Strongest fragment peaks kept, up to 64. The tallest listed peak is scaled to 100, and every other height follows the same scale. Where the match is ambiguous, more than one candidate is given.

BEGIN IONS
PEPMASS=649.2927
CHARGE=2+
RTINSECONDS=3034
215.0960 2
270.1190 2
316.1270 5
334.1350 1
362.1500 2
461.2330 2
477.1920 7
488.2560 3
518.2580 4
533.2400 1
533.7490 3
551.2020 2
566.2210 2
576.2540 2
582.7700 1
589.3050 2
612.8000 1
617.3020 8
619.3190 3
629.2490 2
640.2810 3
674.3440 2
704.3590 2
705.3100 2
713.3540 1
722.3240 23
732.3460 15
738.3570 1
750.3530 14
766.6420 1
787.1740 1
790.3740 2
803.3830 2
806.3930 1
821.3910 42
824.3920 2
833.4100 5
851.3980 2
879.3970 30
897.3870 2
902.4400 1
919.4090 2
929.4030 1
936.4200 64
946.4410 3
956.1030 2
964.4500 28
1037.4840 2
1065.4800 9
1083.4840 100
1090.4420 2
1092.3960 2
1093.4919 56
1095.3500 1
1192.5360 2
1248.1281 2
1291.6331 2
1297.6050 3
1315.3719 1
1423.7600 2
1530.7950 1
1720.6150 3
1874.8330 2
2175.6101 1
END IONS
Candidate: DVFDVRTMEW
Match confidence: very strong, 99%
PTMs: none | Calculated mass: 1296.5809 Da | Precursor mass error: -7.7 ppm | Bond coverage: 8 of 9 | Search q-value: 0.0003 | Residues whose order the peaks leave open: D1-V2
Peak assignments: 215.0960 [b_2]; 316.1270 [y_2-18]; 334.1350 [y_2]; 461.2330 [int VFDV]; 477.1920 [b_4]; 488.2560 [int VRTM]; 533.2400 [y_8-18^2]; 566.2210 [y_4]; 576.2540 [b_5]; 582.7700 [y_9-18^2]; 640.2810 [precursor-18^2]; 704.3590 [a_6]; 705.3100 [y_5-17]; 722.3240 [y_5]; 732.3460 [b_6]; 803.3830 [y_6-18]; 821.3910 [y_6]; 833.4100 [b_7]; 919.4090 [y_7-17]; 936.4200 [y_7]; 946.4410 [b_8-18]; 964.4500 [b_8]; 1065.4800 [y_8-18]; 1083.4840 [y_8]; 1093.4919 [b_9]

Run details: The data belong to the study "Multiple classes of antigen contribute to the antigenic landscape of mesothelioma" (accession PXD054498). Source species: Homo sapiens. The experiment did not involve protease digestion of the sample. Which instrument? Bruker Daltonics timsTOF series.